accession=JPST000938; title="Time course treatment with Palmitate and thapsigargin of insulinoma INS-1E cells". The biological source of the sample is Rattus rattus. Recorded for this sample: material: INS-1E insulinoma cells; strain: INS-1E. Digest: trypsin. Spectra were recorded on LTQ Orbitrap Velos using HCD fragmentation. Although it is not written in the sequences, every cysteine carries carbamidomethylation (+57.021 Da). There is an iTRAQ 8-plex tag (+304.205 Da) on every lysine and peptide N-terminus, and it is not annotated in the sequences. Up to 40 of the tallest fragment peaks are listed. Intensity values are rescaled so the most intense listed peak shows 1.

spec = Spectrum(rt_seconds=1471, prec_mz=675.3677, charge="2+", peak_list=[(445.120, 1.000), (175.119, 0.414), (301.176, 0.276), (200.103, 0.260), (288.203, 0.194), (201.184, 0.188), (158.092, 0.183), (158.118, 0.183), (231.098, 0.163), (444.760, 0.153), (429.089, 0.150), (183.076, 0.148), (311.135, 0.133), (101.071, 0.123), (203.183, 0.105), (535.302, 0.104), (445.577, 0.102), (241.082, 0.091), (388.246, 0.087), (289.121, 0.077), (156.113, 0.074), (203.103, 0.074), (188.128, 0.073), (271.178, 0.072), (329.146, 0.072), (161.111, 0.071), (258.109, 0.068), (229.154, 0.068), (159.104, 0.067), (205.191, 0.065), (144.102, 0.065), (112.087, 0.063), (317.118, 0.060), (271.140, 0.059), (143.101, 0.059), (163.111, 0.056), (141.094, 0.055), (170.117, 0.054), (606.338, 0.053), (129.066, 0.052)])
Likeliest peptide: TEAQAQELR - near certain
Molecular formula: C49[13C]7H96N17[15N]O20 | Precursor error: -3.3 ppm | Cleavages seen: 4 of 8 | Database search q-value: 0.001 | From protein: FYVE and coiled-coil domain-containing protein 1 (Fyco1, D3Z9D2) | Residues: 701-709 | Order not fixed by the main ion series: T1-E2, Q4-E7
Assignments: immonium Q 101.071; immonium R-17 112.087; y1-17 158.092; y1 175.119; y2-17 271.178; y2 288.203; b2 535.302; b3 606.338